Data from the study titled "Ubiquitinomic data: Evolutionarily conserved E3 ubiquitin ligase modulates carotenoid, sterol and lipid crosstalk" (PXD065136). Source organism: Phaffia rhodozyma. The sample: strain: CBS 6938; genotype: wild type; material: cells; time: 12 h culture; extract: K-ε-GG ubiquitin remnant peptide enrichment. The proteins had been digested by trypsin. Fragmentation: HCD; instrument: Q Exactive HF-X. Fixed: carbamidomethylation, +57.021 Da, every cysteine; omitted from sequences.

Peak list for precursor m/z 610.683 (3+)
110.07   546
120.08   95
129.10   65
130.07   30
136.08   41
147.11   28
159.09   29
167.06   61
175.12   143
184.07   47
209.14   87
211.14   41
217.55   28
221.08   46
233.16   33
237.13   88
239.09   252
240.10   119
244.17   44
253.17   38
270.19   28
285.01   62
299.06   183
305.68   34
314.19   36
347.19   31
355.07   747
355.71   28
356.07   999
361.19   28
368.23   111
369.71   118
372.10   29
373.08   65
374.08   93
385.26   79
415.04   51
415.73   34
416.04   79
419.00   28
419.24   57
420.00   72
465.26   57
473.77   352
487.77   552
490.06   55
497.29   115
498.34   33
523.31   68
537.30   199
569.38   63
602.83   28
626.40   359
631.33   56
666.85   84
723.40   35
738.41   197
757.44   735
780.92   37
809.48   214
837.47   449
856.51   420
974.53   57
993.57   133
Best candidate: LRGPWQVHVMGALPLR (almost certain)
Modifications: none; Chemical formula: C84H136N26O18S; Share of listed intensity explained: 57%; Bond coverage: 11 of 15; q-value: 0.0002; Source protein: Phosphatidylserine decarboxylase proenzyme 1, mitochondrial (PSD1, A0A0F7SP98); Location: 205-220
Ion assignments:
immonium H	110.07
immonium W	159.09
y1	175.12
int. VH-CO	209.14
int. LP	211.14
int. VH	237.13
b2-NH3	253.17
b2	270.19
b5^2+	305.68
b6-NH3^2+	361.19
y3-NH3	368.23
b6^2+	369.71
y3	385.26
b7^2+	419.24
b8^2+	487.77
y9^2+	497.29
y4	498.34
b9^2+	537.30
y5	569.38
b10^2+	602.83
y6	626.40
b11^2+	631.33
b12^2+	666.85
b13^2+	723.40
b6	738.41
y7	757.44
y14^2+	780.92
a7	809.48
b7	837.47
y8	856.51
b8	974.53
y9	993.57